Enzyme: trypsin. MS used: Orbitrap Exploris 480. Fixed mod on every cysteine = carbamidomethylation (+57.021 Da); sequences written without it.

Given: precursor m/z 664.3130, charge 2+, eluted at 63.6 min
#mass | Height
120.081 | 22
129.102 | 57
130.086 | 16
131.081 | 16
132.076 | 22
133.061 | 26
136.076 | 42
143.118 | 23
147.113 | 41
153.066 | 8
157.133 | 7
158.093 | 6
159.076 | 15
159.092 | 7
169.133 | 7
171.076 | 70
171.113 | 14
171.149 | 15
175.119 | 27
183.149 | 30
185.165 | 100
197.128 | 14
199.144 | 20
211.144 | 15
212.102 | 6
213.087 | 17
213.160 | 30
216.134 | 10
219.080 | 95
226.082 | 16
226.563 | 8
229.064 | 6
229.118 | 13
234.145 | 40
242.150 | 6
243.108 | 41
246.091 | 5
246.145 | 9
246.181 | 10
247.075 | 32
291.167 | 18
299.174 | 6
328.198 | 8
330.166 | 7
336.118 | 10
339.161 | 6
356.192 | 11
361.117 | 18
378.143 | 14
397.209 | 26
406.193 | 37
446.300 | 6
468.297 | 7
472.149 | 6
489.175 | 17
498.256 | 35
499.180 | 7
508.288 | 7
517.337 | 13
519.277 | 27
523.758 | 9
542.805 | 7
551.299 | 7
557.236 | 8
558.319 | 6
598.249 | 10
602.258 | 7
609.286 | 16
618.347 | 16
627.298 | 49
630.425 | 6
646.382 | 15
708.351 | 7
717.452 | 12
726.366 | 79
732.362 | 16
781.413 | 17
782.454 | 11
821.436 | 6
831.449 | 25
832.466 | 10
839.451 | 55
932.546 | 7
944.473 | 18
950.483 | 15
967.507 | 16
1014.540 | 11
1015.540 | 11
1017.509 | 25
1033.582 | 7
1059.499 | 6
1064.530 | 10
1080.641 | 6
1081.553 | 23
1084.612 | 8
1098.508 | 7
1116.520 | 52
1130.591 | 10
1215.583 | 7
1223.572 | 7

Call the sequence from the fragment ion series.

The precursor appears at m/z 664.3130 with charge 2+; its neutral mass is 1326.611 Da.

y series (read from the C-terminus; start 19.018, water plus a proton):
y1 147.113: +128.095 = K
y2 234.145: +87.032 = S
y3 397.209: +163.064 = Y
y4 498.256: +101.047 = T
y5 627.298: +129.042 = E
y6 726.366: +99.068 = V
y7 839.451: +113.085 = L/I
y8 967.507: +128.056 = Q
y9 1081.553: +114.046 = N
Remainder from the last y ion to MH+: 246.07 = a gap (could be D + M, in either order)

The b series goes from the N-terminus, and its starting value is a proton (1.007):
b2 247.075: +246.068 = a gap (could be D + M, in either order)
b3 361.117: +114.042 = N
b4 489.175: +128.058 = Q
b5 602.258: +113.083 = L/I

These singly charged ions give only part of the sequence: (246.068 Da)NQLVETYSK. L = Leu or Ile.

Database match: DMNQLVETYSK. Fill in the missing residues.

DM weighs 246.067, for the gap of 246.068.
The peptide's calculated mass is 1326.613 Da.

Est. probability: 0.99
Ion assignments: y1 = 147.113; y2 = 234.145; y3 = 397.209; y4 = 498.256; y5 = 627.298; y6 = 726.366; y7 = 839.451; y8 = 967.507; y9 = 1081.553; b2 = 247.075; b3 = 361.117; b4 = 489.175; b5 = 602.258; y1-H2O = 129.102; y1-NH3 = 130.086; y2-H2O = 216.134; y5-H2O = 609.286; y6-H2O = 708.351; y7-H2O = 821.436; y8-NH3 = 950.483; y9-NH3 = 1064.530; b2-H2O = 229.064; b4-NH3 = 472.149; a2 = 219.080; int. VET = 330.166; int. NQL = 356.192; immonium Y = 136.076